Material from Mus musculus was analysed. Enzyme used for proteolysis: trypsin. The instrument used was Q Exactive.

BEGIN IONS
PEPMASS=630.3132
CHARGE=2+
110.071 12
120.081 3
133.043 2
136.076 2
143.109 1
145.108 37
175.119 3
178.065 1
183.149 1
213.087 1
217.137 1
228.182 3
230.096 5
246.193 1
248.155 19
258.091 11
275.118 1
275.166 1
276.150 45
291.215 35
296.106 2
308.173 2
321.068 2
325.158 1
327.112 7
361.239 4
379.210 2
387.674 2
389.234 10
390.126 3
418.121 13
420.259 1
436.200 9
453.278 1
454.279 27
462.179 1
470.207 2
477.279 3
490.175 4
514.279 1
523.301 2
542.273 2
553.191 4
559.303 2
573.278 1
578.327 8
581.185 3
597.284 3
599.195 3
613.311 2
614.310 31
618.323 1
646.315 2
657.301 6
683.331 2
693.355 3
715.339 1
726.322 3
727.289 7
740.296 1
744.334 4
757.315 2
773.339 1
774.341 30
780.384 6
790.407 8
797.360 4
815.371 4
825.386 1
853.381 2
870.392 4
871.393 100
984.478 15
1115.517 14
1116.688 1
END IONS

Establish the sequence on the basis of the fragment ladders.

Neutral precursor mass: 1258.612 Da, from m/z 630.3132 at charge 2+.

y series (read from the C-terminus; start 19.018, water plus a proton):
y1 291.215: +272.197 = K(+144.10)
y2 454.279: +163.064 = Y
y3 614.310: +160.031 = C(+57.02)
y4 774.341: +160.031 = C(+57.02)
y5 871.393: +97.052 = P
y6 984.478: +113.085 = L/I
Remaining mass between the last y ion and MH+: 275.14 = M with the terminal +144.10

Stepping through the b ions from the N-terminus, beginning from a proton (1.007):
b1 276.150: +275.143 = M with the terminal +144.10
b2 389.234: +113.084 = L/I
b4 646.315: +257.081 = a gap consistent with C(+57.02) + P
Last b ion to MH+ minus water: 595.29 = an unresolved gap

With a calculated mass of 1258.612 Da, [iTRAQ4plex]-MLPC[Carbamidomethyl]C[Carbamidomethyl]YK[iTRAQ4plex] is the matched peptide. The masses do not tell L from I, so that choice is not read from the ladders.

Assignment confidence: 0.99
Annotation: 291.215 [y1 +K[iTRAQ4plex]]; 454.279 [y2 +Y]; 614.310 [y3 +C[Carbamidomethyl]]; 774.341 [y4 +C[Carbamidomethyl]]; 387.674 [y4(2+)]; 871.393 [y5 +P]; 436.200 [y5(2+)]; 984.478 [y6 +L]; 276.150 [b1 +[iTRAQ4plex]-M]; 389.234 [b2 +L]; 646.315 [b4 +PC[Carbamidomethyl]]; 597.284 [y3-NH3]; 757.315 [y4-NH3]; 248.155 [a1]; 361.239 [a2]; 618.323 [a4]; 230.096 [PC[Carbamidomethyl]-CO internal]; 258.091 [PC[Carbamidomethyl] internal]; 321.068 [C[Carbamidomethyl]C[Carbamidomethyl] internal]; 418.121 [PC[Carbamidomethyl]C[Carbamidomethyl] internal]; 581.185 [PC[Carbamidomethyl]C[Carbamidomethyl]Y internal]; 133.043 [imm(C(cam))]; 136.076 [imm(Y)]; 145.108 [whole tag]